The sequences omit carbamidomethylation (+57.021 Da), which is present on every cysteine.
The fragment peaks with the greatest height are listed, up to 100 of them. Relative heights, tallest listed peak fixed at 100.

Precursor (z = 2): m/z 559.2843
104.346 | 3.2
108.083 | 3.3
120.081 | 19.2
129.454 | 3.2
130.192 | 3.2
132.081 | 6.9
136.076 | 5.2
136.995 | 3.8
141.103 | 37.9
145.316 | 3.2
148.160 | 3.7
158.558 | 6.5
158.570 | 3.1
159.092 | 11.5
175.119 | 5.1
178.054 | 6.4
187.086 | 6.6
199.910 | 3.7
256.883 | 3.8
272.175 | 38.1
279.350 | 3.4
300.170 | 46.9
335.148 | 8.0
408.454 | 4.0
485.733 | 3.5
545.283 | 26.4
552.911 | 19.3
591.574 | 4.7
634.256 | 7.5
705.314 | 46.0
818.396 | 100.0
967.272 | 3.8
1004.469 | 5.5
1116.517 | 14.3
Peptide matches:
  LWICPSWR [99%]
Mods: only the fixed ones; Chemical formula: C53H76N14O11S; Calculated mass: 1116.5539 Da; Mass error: +0.2 ppm; Bonds covered: 5 of 7; Protein: Ribosomal protein L11 methyltransferase (prmA, P0A8T3); Position in protein: 112-119; Species: Escherichia coli; Neutral mass: 1116.554 Da; Residues whose order the peaks leave open: P5-W7
Assignments: 159.092 is W immonium, 175.119 is y1+, 272.175 is a2+, 300.170 is b2+, 545.283 is y4+, 705.314 is y5+, 818.396 is y6+, 1004.469 is y7+

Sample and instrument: The analysed material came from Escherichia coli. Recorded for this sample: strain: chi1488 (minicell-producing); material: minicells (cell poles); extract: anti-GFP pull-down of MS2-GFP-bound RNA, on-bead tryptic digest. The peptides result from digestion with trypsin. The peptides were measured on Q Exactive Plus. Note that fragments of known charge are reported as if singly charged.